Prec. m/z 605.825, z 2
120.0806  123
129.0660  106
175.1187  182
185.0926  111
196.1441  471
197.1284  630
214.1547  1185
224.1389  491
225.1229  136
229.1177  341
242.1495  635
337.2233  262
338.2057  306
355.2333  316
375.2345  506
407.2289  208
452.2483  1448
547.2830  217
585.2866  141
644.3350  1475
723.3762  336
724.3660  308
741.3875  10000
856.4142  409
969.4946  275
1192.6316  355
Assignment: QLLDPPGDLSR
Confidence: high
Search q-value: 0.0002 | Measured neutral mass: 1209.635 Da | Residues the ladder does not order: Q1-L2, G7-D8, L9-S10
Peak identities: 175.1187 y1 | 214.1547 a2 | 224.1389 b2-18 | 225.1229 b2-17 | 229.1177 int LD | 242.1495 b2 | 337.2233 b3-18 | 338.2057 b3-17 | 355.2333 b3 | 375.2345 y3 | 452.2483 b4-18 | 547.2830 y5 | 644.3350 y6 | 723.3762 y7-18 | 724.3660 y7-17 | 741.3875 y7 | 856.4142 y8 | 969.4946 y9

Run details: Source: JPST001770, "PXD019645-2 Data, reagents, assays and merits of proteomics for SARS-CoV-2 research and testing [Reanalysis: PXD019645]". Protease: trypsin. The instrument was Orbitrap Fusion Lumos.